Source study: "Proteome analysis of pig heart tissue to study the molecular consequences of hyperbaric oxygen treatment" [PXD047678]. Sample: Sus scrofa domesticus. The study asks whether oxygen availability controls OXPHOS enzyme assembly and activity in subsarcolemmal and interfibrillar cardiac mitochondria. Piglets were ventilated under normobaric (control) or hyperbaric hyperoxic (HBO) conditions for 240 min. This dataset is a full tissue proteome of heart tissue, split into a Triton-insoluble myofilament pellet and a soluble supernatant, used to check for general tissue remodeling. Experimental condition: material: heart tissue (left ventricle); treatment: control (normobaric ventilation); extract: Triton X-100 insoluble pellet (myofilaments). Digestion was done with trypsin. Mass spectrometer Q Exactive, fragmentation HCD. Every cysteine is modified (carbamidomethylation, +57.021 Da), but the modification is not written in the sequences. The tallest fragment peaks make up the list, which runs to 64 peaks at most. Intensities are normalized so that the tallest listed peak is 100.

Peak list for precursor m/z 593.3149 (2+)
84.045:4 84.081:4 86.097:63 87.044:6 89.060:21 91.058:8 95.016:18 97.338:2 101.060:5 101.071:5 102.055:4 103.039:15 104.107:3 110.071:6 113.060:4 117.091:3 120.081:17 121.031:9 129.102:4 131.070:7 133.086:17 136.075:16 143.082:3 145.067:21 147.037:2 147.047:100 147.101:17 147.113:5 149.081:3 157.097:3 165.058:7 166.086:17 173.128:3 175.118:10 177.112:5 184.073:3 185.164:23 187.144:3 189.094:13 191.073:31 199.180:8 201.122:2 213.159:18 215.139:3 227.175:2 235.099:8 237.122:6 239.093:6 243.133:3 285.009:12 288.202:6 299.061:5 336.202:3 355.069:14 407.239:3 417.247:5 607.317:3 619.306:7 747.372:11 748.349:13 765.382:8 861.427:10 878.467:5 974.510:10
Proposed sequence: VVHAAESALAAF (good, 90%)
Chemical formula: C54H84N14O16; Intensity explained: 22%; Bond coverage: 7 of 11; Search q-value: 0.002; Neutral mass: 1184.615 Da
Annotation:
  84.045 imm E-H2O
  86.097 imm L/I
  102.055 imm E
  110.071 imm H
  120.081 imm F
  166.086 y1
  237.122 y2
  336.202 b3
  407.239 b4
  607.317 b6
  747.372 b8-H2O
  765.382 b8
  878.467 b9